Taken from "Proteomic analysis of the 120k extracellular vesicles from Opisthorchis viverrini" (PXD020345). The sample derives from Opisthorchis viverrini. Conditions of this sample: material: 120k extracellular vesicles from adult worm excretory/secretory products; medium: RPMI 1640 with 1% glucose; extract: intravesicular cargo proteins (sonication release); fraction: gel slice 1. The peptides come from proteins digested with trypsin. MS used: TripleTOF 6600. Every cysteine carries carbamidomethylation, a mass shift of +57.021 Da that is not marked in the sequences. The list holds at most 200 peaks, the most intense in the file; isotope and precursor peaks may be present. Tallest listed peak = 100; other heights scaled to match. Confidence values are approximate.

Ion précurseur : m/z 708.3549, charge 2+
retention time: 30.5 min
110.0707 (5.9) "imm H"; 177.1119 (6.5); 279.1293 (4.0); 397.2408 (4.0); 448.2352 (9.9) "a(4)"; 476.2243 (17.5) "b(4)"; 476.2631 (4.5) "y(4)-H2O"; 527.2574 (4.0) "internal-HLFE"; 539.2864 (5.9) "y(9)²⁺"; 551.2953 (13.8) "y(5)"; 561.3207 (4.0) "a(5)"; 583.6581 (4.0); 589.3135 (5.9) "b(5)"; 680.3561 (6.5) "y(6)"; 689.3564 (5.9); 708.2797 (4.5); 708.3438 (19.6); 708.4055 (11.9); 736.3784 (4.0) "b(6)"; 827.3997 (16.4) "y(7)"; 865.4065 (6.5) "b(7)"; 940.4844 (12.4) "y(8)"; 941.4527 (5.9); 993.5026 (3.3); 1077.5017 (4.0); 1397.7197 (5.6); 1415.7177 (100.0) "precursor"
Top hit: (-17.03)-QNIHLFEGTFAR 0.90
Precursor error: -2.9 ppm
Observed mass: 1414.695 Da
Residues whose order the peaks leave open: Q1-I3, G8-R12